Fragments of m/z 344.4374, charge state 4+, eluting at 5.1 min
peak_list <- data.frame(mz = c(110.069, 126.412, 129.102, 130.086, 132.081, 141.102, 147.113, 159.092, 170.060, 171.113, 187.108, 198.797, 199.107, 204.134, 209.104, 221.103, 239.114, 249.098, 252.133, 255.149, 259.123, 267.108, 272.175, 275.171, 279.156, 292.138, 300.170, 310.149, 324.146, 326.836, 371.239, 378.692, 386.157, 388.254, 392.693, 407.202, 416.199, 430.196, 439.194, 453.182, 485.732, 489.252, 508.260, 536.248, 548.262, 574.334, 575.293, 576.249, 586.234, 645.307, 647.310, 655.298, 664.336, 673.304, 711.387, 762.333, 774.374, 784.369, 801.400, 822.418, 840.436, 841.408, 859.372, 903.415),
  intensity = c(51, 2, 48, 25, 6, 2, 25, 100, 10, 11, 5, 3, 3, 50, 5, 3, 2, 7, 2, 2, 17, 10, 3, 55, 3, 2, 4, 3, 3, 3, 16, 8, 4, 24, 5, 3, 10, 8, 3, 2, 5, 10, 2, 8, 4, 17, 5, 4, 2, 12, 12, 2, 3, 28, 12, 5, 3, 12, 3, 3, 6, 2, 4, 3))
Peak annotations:
- y1 +K, 147.11
- y2 +G, 204.13
- y3 +A, 275.17
- y4 +L, 388.25
- y5 +W, 574.33
- y6 +H, 711.39
- y7 +E, 840.44
- y8^2+ +H, 489.25
- y10^2+ +TA, 575.29
- b6, 664.34
- b7 +H, 801.40
- y1-18, 129.10
- y1-17, 130.09
- y2-17, 187.11
- y5-17^2+, 279.16
- y7-18, 822.42
- b6-17, 647.31
- b7-17, 784.37
- b7-17^2+, 392.69
- b8-17^2+, 485.73
- internal PT-28, 171.11
- internal PT, 199.11
- internal AH, 209.10
- internal HE-28, 239.11
- internal HE-18, 249.10
- internal HE, 267.11
- internal WL-28, 272.18
- internal TAH-18, 292.14
- internal WL, 300.17
- internal TAH, 310.15
- internal HW, 324.15
- internal PTAH, 407.20
- internal TAHE, 439.19
- internal PTAHE, 536.25
- internal PTAHEH, 673.30
- imm(W), 159.09
Ranked matches:
#1 KPTAHEHWLAGK (confidence 99%)
Molecular formula: C63H95N19O16
Mass error: +0.1 ppm
Matched intensity: 73%
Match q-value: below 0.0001
Taxon: Sordaria macrospora
Order not fixed by the main ion series: K1-P2, T3-A4

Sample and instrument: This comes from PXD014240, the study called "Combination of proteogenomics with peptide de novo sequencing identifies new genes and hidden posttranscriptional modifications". Source organism: Sordaria macrospora. Sample details: strain: R19027 (wild type); genotype: wild type; genome: PRJNA391581; material: mycelium; time: 7 days; medium: BMM liquid medium; method: trypsin digestion, pH 8. Digestion was done with trypsin.